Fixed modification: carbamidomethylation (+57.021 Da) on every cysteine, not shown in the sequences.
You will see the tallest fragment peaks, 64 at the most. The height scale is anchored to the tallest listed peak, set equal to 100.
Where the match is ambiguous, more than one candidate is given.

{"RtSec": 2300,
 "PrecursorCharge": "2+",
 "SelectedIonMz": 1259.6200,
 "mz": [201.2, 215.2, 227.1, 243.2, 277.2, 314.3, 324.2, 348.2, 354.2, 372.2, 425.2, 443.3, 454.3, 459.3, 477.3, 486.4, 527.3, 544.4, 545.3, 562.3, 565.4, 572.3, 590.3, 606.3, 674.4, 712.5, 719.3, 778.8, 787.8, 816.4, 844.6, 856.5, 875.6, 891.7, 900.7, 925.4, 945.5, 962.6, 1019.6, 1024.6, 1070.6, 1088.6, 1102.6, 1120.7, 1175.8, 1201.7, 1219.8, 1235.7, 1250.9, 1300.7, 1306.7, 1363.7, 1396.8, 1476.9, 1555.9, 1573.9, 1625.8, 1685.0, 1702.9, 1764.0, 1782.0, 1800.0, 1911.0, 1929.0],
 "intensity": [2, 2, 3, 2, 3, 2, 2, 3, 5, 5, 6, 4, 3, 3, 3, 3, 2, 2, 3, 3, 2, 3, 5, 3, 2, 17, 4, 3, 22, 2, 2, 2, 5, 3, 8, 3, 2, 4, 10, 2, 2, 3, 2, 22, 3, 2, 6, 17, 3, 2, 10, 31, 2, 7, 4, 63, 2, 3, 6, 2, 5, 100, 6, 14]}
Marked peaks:
mz,ion
1800.0,y17
1573.9,y15
1363.7,y13
1120.7,y10
787.8,y15++
712.5,y6
1235.7,y11
1929.0,y18
1019.6,y9
1306.7,y12
900.7,y17++
1476.9,y14
1911.0,y18-H2O
1702.9,y16
425.2,b4-H2O
875.6,y7
354.2,b3-H2O
1782.0,y17-H2O
590.3,b5
372.2,b3
1555.9,y15-H2O
962.6,y8
443.3,b4
719.3,b6
486.4,y4
572.3,b5-H2O
562.3,a5
1685.0,y16-H2O
243.2,b2
1625.8,b16-H2O
1024.6,b9-H2O
215.2,a2
816.4,b7
1102.6,y10-H2O
Call: ELEAFEPEPLGADTGSYPELVVR (99%)
Calculated mass: 2517.2275 Da
Error: -0.8 ppm
Backbone bonds with an ion: 17 of 22
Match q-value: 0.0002
Order not fixed by the main ion series: E1-L2, P18-E19, L20-R23

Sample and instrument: Sample details: run type: fraction series; organism: Candidatus Nanohaloarchaeum antarcticus with Halorubrum lacusprofundi (enrichment co-culture); material: cells (whole cell protein extract); extract: SDS-PAGE gel slice, in-gel trypsin digest; fraction: gel slice 52-95 kDa. Peptides were generated by digestion with trypsin. Data acquired on Orbitrap Fusion Lumos. Fragment m/z values are accurate only to about 0.5.